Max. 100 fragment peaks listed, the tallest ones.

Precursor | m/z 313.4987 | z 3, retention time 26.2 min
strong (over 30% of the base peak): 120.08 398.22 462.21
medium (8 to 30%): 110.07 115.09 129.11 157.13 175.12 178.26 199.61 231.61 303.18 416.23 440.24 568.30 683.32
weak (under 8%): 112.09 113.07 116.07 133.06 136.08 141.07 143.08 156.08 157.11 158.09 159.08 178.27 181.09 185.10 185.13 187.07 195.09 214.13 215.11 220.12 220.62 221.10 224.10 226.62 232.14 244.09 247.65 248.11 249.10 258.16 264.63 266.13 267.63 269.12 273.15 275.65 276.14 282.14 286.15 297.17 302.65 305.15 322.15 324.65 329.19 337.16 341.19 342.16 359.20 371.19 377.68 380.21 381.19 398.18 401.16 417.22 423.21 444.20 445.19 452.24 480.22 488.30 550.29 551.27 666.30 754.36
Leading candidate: IAADQHQR, confident
Molecular formula: C38H63N15O13
Precursor error: +1.4 ppm
Intensity explained: 30%
Order not fixed by the main ion series: I1-A2
Peak assignments: imm H at 110.07; imm R-NH3 at 112.09; y1-H2O+ at 157.11; a2+ at 157.13; y1-NH3+ at 158.09; y1+ at 175.12; b2+ at 185.13; y3++ at 220.62; y4-NH3++ at 276.14; y2-NH3+ at 286.15; y2+ at 303.18; y5++ at 342.16; b4+ at 371.19; y6++ at 377.68; y3-NH3+ at 423.21; y3+ at 440.24; y4-H2O+ at 550.29; y4-NH3+ at 551.27; y4+ at 568.30; y5-NH3+ at 666.30; y5+ at 683.32; y6+ at 754.36

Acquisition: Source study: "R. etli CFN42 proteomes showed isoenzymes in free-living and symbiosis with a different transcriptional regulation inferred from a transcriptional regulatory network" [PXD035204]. Sample origin: Rhizobium etli CFN 42. Experimental condition: strain: CFN42; material: free-living cells; setting: free-living culture; time: 6 h growth; medium: minimal medium with ammonium chloride and succinate. The digestion used trypsin. Precursors were fragmented using HCD; instrument: LTQ.